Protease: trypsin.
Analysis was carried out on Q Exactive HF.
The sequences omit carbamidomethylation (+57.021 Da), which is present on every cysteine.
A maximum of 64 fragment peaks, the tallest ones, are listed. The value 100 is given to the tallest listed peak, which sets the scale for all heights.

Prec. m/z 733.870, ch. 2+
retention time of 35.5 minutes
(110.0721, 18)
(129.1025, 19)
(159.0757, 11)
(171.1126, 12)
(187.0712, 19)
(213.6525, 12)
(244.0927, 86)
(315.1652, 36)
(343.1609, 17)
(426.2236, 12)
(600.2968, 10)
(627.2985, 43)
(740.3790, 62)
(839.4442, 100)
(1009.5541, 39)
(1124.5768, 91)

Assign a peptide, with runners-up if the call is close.
DAGVDGIVLSNHGGR [0.99]

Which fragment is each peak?
110.07 (Imm-H) | 159.08 (a2) | 171.11 (int GI) | 187.07 (b2) | 244.09 (b3) | 315.17 (a4) | 343.16 (b4) | 426.22 (y4) | 627.30 (y6) | 740.38 (y7) | 839.44 (y8) | 1009.55 (y10) | 1124.58 (y11)

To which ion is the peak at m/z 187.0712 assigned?
m/z 187.0712 is labelled b2, which refers to the first 2 residues (DA), charge 1+.

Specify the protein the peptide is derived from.
Alpha-hydroxy-acid oxidizing protein (NMQ05_13940, A0ACD4B3F7, Microbacterium maritypicum), residues 289 to 303; the same sequence is also encoded elsewhere (other genes: 3).

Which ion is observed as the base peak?
m/z 839.4442 represents y8, namely the last 8 residues (VLSNHGGR), charge 1+.